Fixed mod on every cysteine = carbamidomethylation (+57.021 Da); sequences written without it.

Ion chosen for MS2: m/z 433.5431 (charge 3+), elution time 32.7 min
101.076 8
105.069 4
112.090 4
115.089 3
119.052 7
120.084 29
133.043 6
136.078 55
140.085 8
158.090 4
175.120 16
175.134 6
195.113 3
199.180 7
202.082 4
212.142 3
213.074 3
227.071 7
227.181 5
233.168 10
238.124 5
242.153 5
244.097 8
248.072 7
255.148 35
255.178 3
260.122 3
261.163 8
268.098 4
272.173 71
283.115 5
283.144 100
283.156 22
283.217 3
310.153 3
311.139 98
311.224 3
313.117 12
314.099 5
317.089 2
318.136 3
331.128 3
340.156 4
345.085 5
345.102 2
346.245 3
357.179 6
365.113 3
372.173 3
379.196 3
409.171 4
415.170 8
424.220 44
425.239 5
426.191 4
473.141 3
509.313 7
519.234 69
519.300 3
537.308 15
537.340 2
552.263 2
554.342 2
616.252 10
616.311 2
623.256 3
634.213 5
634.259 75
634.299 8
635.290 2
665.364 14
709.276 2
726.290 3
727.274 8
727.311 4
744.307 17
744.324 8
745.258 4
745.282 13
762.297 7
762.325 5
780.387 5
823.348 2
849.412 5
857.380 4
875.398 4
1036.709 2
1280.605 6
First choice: YFIIQDSCPR
Certainty: near certain
Explained intensity: 69%; Bonds covered: 7 of 9; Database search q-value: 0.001
Ion assignments:
133.04	Imm-C(cam)
136.08	Imm-Y
158.09	y1-NH3
175.12	y1
248.07	int(SC)
255.15	y2-NH3
260.12	y4 2+
272.17	y2
283.14	a2
311.14	b2
357.18	int(IQD)
415.17	y3-NH3
424.22	b3
509.31	a4
519.23	y4
519.30	b4-H2O
537.31	b4
616.25	y5-H2O
634.26	y5
665.36	b5
744.31	y6-H2O
745.28	y6-NH3
762.33	y6
780.39	b6
849.41	b7-H2O
857.38	y7-H2O
875.40	y7

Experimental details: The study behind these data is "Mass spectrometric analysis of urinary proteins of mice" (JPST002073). The sample is from Mus musculus. Recorded for this sample: material: urine. The sample was digested using trypsin. The peptides were measured on TripleTOF 5600.